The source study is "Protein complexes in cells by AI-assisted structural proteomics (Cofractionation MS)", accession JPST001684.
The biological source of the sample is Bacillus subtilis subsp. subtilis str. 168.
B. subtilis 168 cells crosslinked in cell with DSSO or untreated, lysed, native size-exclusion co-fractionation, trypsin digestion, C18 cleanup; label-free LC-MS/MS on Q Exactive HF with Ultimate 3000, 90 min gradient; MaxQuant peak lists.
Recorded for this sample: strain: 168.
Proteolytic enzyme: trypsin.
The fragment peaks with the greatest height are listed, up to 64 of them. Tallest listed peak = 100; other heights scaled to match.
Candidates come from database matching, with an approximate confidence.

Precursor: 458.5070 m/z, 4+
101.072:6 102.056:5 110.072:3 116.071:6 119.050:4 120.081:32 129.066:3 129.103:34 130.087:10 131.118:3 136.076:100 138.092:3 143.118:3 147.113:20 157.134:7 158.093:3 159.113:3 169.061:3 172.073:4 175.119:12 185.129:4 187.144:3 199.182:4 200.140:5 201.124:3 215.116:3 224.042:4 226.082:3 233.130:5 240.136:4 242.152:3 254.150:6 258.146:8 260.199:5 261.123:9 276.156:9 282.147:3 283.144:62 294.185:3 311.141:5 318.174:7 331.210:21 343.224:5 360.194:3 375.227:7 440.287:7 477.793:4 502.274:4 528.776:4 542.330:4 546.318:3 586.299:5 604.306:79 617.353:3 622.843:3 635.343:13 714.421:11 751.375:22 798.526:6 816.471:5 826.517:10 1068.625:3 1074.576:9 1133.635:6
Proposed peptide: KRELSVLAGNQPYVEK [good, 90%]
Chemical formula: C81H135N23O25
Calculated mass: 1829.9999 Da
Share of listed intensity explained: 38%
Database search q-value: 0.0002
From protein: FMN reductase (NADPH) (nfrA1, P39605)
Measured neutral mass: 1829.999 Da
Order not shown by the fragments: K1-L7, A8-G9, P12-Y13
Peak labels: 147.113 (y1), 276.156 (y2), 375.227 (y3), 635.343 (y5), 318.174 (y5++), 826.517 (b7), 477.793 (b9++), 1068.625 (b10), 129.103 (y1-H2O), 130.087 (y1-NH3), 258.146 (y2-H2O), 798.526 (a7), 242.152 (internal LAG), 360.194 (internal PYV), 101.072 (immonium Q), 102.056 (immonium E), 136.076 (immonium Y)